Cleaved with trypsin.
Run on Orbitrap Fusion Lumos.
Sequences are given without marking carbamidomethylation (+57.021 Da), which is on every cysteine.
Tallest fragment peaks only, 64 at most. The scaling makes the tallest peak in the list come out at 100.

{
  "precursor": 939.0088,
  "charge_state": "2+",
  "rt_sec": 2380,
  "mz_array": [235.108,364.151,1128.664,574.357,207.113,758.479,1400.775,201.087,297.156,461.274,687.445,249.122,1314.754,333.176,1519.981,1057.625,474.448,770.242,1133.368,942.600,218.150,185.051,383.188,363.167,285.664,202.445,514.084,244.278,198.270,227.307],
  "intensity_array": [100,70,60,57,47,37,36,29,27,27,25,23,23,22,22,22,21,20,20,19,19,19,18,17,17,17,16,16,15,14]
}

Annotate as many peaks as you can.
218.150 [y2+ +AK], 333.176 [y3+ +D], 461.274 [y4+ +K], 574.357 [y5+ +L], 687.445 [y6+ +I], 758.479 [y7+ +A], 942.600 [y9+ +AI], 1057.625 [y10+ +D], 1128.664 [y11+ +A], 1400.775 [y14+ +SNA], 235.108 [b2+ +YA], 364.151 [b3+ +E], 207.113 [a2+], 201.087 [int(AE)]

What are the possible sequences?
1. YAELSNAADAIAILKDAK, probability 0.99

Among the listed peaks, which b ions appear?
b2 and b3.

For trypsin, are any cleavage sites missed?
The missed-cleavage count is 1, with no cut after K15.

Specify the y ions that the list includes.
y2, y3, y4, y5, y6, y7, y9, y10, y11 and y14.

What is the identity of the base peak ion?
Ion: b2+. m/z: 235.108. Corresponds to the first 2 residues (YA), charge 1+.